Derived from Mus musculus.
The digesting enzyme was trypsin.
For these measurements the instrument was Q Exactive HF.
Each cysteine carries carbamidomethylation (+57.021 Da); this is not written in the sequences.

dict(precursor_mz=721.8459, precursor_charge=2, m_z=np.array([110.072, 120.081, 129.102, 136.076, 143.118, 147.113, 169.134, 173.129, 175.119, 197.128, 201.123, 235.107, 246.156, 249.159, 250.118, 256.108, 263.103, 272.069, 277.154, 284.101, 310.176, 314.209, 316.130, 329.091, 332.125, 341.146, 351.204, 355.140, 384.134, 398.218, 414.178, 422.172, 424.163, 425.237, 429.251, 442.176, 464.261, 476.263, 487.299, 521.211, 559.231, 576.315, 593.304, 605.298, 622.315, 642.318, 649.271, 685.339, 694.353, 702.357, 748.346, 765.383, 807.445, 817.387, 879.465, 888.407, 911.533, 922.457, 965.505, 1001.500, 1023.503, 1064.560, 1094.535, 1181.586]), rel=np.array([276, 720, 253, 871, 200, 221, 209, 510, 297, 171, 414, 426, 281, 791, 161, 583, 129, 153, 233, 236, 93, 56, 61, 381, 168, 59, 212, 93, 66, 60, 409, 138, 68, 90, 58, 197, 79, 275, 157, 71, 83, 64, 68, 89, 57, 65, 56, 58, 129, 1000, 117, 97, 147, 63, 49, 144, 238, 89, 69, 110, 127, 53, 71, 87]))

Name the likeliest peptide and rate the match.
DFSATNLTEFAAR [almost certain]

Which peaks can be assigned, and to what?
120.081 [immonium F]; 175.119 [y1]; 235.107 [a2]; 246.156 [y2]; 263.103 [b2]; 332.125 [b3-H2O]; 464.261 [y4]; 593.304 [y5]; 694.353 [y6]

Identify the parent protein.
3-ketoacyl-CoA thiolase, mitochondrial (Acaa2, Q3UKH3), residues 26 to 38.

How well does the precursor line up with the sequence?
Calculation gives m/z 721.8492, hence an error of -4.5 ppm.